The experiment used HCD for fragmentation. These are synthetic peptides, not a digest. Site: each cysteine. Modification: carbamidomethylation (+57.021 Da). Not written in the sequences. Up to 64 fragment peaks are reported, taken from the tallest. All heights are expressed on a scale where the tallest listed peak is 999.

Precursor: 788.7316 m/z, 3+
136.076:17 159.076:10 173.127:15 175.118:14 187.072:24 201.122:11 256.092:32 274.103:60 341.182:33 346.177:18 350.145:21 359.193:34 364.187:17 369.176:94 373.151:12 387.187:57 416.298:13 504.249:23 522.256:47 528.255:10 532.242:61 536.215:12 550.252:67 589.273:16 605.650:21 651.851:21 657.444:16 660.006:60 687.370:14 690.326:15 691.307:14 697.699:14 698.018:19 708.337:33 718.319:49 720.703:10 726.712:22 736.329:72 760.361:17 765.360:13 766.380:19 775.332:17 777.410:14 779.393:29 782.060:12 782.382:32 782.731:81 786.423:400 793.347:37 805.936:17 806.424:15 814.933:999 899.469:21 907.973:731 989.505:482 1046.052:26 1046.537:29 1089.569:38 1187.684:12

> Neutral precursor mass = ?
A neutral mass of 2363.173 Da follows from (m/z − 1.00728) × 3.

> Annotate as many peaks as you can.
imm Y (136.076); a2 (159.076); int(SI-CO) (173.127); y1 (175.118); b2 (187.072); int(SI) (201.122); b3-H2O (256.092); b3 (274.103); int(SIY-H2O) (346.177); a4 (359.193); int(SIY) (364.187); b4-H2O (369.176); b4 (387.187); y3 (416.298); a5 (522.256); b5-H2O (532.242); b5 (550.252); y12^2+ (651.851); y6 (657.444); y13^2+ (687.370); y19^3+ (697.699); a6 (708.337); b6-H2O (718.319); y20^3+ (726.712); b6 (736.329); a7 (765.360); b7-H2O (775.332); y15-H2O^2+ (777.410); precursor-H2O^3+ (782.731); y15^2+ (786.423); b7 (793.347); y16-H2O^2+ (805.936); y16-NH3^2+ (806.424); y16^2+ (814.933); y17-NH3^2+ (899.469); y17^2+ (907.973); y18^2+ (989.505); y19^2+ (1046.052); y20^2+ (1089.569); y11 (1187.684)

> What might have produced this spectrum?
GESIYWGPTADSQDTVAAVLKR (prob. 0.99)